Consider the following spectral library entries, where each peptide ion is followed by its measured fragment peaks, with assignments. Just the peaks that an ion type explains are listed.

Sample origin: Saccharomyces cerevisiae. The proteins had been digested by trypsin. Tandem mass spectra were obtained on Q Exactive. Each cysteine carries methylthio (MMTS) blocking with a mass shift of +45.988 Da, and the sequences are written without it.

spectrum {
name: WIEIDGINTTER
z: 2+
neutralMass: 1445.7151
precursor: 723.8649
mass, Relative, Ion
272.175, 10000, a2
1147.559, 6489, y10
790.402, 4685, y7
905.425, 3572, y8
159.091, 3560, Imm-W
1018.507, 2827, y9
300.169, 2693, b2
175.119, 1622, y1
1129.536, 1310, y10-H2O
620.297, 1260, y5
1260.633, 1254, y11
429.217, 978, b3
102.055, 437, Imm-E
}
Confidence: almost certain, 99%